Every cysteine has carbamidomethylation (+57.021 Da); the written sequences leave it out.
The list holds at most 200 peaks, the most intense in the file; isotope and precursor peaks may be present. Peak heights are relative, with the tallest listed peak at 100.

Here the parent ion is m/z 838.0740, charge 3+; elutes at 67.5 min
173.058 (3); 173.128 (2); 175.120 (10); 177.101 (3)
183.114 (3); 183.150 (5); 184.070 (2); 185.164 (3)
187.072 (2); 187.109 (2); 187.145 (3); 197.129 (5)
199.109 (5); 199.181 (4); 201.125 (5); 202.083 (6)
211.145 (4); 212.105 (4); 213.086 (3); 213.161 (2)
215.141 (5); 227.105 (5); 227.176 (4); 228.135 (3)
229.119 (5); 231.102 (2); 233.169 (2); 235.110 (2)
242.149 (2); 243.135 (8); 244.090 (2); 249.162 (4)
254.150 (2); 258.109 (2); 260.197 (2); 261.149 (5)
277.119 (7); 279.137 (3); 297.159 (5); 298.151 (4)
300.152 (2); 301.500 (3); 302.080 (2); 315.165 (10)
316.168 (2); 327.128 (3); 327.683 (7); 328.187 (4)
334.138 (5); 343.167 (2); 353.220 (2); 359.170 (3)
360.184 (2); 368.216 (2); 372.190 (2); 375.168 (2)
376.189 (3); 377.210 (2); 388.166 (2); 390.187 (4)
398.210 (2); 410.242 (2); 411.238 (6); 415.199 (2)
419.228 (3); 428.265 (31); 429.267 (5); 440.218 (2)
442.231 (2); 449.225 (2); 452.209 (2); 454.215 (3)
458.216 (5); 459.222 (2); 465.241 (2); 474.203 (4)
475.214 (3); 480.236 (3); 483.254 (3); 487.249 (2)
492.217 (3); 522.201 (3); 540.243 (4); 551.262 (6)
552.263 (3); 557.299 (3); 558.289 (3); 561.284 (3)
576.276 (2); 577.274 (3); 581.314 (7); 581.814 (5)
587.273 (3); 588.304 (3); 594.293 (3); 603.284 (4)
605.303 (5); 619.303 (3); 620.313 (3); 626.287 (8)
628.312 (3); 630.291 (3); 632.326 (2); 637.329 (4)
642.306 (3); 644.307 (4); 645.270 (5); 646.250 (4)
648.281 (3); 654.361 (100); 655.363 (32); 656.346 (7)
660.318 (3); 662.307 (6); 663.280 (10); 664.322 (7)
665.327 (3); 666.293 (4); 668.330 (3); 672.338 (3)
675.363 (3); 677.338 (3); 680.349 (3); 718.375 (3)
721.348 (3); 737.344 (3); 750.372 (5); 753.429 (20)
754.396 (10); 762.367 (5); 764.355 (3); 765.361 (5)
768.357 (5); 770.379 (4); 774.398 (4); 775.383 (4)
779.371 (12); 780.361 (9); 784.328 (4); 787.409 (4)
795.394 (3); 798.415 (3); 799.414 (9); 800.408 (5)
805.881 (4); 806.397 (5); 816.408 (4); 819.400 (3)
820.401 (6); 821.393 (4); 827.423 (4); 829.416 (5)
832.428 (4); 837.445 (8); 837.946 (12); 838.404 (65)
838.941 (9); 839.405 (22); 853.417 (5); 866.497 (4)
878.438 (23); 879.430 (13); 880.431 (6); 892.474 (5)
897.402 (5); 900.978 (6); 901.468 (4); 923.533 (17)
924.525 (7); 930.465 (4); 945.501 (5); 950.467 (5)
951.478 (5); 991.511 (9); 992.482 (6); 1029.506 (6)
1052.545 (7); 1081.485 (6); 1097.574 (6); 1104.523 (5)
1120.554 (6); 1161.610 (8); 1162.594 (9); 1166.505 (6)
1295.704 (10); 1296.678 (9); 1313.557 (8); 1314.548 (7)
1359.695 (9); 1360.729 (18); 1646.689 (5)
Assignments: 175.120: y1 +R | 428.265: y4 +PGV | 557.299: y5 +E | 654.361: y6 +P | 327.683: y6++ | 753.429: y7 +V | 377.210: y7++ | 866.497: y8 +L | 923.533: y9 +G | 605.303: b6 | 768.357: b7 +Y | 897.402: b8 +E | 1313.557: b12 | 1646.689: b15 +FEG | 411.238: y4-NH3 | 637.329: y6-NH3 | 368.216: y7-H2O++ | 656.346: y12-NH3++ | 440.218: b5-H2O | 587.273: b6-H2O | 1166.505: b11-H2O | 254.150: int(PGV) | 334.138: int(FEG) | 328.187: y6++ iso1 | 429.267: y4 iso1 | 655.363: y6 iso1
Candidate sequences:
1. IGDTAFYEDATEFEGLVPEPGVR - near certain
Modifications: none | Formula: C113H166N26O39 | Precursor error: +7.8 ppm | Intensity explained: 27% | Backbone bonds with an ion: 11 of 22 | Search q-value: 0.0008 | Source protein: Sulfate anion transporter 1 (SLC26A1, Q9H2B4) | Precursor neutral mass: 2511.200 Da | Residues the ladder does not order: I1-F6, D9-E12, F13-E14, P20-V22

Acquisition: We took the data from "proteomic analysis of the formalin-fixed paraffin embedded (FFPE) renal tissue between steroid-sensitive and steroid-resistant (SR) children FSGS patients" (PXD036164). Species of origin: Homo sapiens. Sample conditions: material: kidney biopsy, formalin-fixed paraffin-embedded; clinical group: focal segmental glomerulosclerosis (children). The digestion used trypsin. The spectra come from Q Exactive HF, and fragmentation was by HCD.